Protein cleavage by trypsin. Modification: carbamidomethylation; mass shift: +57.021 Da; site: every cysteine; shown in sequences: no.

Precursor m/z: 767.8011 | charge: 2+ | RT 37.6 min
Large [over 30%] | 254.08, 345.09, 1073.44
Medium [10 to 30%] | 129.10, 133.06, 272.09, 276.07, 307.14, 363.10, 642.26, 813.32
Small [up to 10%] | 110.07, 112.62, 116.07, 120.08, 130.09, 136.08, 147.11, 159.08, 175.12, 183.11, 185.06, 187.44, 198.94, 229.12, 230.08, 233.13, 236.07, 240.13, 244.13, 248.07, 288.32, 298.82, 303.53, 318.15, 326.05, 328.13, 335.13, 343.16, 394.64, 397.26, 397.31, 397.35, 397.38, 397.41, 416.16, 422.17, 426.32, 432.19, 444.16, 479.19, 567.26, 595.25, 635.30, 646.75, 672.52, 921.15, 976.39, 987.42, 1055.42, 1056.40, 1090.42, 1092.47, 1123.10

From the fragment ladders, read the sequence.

Precursor m/z 767.8011 at 2+ works out to 1533.588 Da neutral mass.

y series, reading in from the C-terminus, initial value water plus a proton (19.018):
y1 147.11: +128.09 = K
y2 307.14: +160.03 = C(+57.02)
y3 422.17: +115.03 = D
y4 479.19: +57.02 = G
y5 642.26: +163.07 = Y
y7 813.32: +171.06 = a gap that could be G + N
y8 976.39: +163.07 = Y
y9 1073.44: +97.05 = P
From the end of the y ladder to the whole peptide (MH+): 461.15 = a stretch of undetermined residues

b ions: N-terminus first, starting mass one proton (1.007):
b2 276.07: +275.06 = a gap that could be C(+57.02) + D
b3 363.10: +87.03 = S
b 1056.40: +693.30 = a stretch of undetermined residues

From b 363.10, y 1073.44 and the neutral mass: 99.06 = V

That gives [gap 275.06]SVPY[gap 171.06]YGDCK; these steps do not settle the rest.

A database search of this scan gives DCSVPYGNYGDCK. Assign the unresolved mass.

DC(cam) weighs 275.058, for the gap of 275.06.
GN weighs 171.064, for the gap of 171.06.
Total: 1533.586 Da calculated, 1533.588 Da from the precursor.

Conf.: 0.99
Marked peaks:
1073.44 y9
345.09 b3-18
813.32 y7
276.07 b2
307.14 y2
642.26 y5
363.10 b3
129.10 y1-18
976.39 y8
479.19 y4
1056.40 b9
147.11 y1
1055.42 y9-18
444.16 b4-18
432.19 PYGN internal
595.25 PYGNY internal
130.09 y1-17
136.08 imm. Y
422.17 y3
248.07 a2
335.13 YGN internal
318.15 PYG internal